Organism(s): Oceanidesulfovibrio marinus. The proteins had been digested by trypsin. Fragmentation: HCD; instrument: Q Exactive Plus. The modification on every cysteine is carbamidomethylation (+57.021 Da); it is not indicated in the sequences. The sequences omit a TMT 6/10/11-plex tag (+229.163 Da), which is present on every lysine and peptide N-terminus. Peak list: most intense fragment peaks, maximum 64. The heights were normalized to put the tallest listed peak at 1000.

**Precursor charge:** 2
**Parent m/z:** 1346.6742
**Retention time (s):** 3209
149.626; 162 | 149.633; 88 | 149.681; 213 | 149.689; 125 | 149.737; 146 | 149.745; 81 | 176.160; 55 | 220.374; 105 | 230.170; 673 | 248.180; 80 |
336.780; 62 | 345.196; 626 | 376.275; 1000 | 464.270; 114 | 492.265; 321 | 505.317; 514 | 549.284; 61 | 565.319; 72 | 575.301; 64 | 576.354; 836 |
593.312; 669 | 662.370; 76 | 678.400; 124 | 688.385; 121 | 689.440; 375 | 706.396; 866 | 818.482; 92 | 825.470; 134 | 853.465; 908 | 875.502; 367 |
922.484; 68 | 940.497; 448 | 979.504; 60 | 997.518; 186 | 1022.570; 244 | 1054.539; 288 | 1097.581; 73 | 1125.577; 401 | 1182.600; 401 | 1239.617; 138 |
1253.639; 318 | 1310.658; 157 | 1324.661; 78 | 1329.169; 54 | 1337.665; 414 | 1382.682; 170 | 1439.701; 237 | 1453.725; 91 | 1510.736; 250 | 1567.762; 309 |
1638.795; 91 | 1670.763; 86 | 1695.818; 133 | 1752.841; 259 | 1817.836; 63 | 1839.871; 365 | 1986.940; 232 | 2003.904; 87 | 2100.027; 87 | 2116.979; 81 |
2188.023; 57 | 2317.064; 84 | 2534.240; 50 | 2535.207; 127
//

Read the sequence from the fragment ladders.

The 2+ precursor at m/z 1346.6742 corresponds to a neutral mass of 2691.334 Da.

Starting from water plus a proton (19.018), the y series reads from the C-terminus:
y1 376.275: +357.257 = K(+229.16)
y2 505.317: +129.042 = E
y3 576.354: +71.037 = A
y4 689.440: +113.086 = L/I
y5 818.482: +129.042 = E
y6 875.502: +57.020 = G
y7 1022.570: +147.068 = F
y9 1253.639: +231.069 = a gap that fits A + C(+57.02) (order open)
y10 1382.682: +129.043 = E
y11 1453.725: +71.043 = A
y 1567.762: +114.037 = perhaps N, or G + G
y 1638.795: +71.033 = A
y 1695.818: +57.023 = G
y 1752.841: +57.023 = G
y 1839.871: +87.030 = S
y 1986.940: +147.069 = F
y 2100.027: +113.087 = L/I
From the final y ion to the whole peptide (MH+): 592.31 = a gap, left open

Starting from a proton (1.007), the b series reads from the N-terminus:
b1 345.196: +344.189 = D with the terminal +229.16
b2 492.265: +147.069 = F
b3 593.312: +101.047 = T
b4 706.396: +113.084 = L/I
b5 853.465: +147.069 = F
b6 940.497: +87.032 = S
b7 997.518: +57.021 = G
b8 1054.539: +57.021 = G
b9 1125.577: +71.038 = A
b10 1182.600: +57.023 = G
b11 1239.617: +57.017 = G
b12 1310.658: +71.041 = A
b13 1439.701: +129.043 = E
b14 1510.736: +71.035 = A
b15 1670.763: +160.027 = C(+57.02)
b16 1817.836: +147.073 = F
b 2003.904: +186.068 = a gap that fits W, or A + D, or E + G (order open)
b 2116.979: +113.075 = L/I
b 2188.023: +71.044 = A
b 2317.064: +129.041 = E
MH+ less water exceeds the last b ion by 357.27, corresponding to K(+229.16)

The peptide in the match is DFTLFSGGAGGAEACFGEIAEK, at 2691.326 Da by calculation. Caveat: nothing in these steps tells L from I.

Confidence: 99%
Peak annotations:
376.28	y1
505.32	y2
576.35	y3
689.44	y4
818.48	y5
875.50	y6
1022.57	y7
1253.64	y9
1382.68	y10
1453.73	y11
1567.76	y13
1638.80	y14
1695.82	y15
1752.84	y16
1839.87	y17
1986.94	y18
2100.03	y19
345.20	b1
492.27	b2
593.31	b3
706.40	b4
853.47	b5
940.50	b6
997.52	b7
1054.54	b8
1125.58	b9
1182.60	b10
1239.62	b11
1310.66	b12
1439.70	b13
1510.74	b14
1670.76	b15
1817.84	b16
2003.90	b18
2116.98	b19
2188.02	b20
2317.06	b21
575.30	b3-18
688.39	b4-18
922.48	b6-18
979.50	b7-18
464.27	a2
565.32	a3
678.40	a4
825.47	a5
1097.58	a9
1337.67	p-18^2
230.17	cleaved tag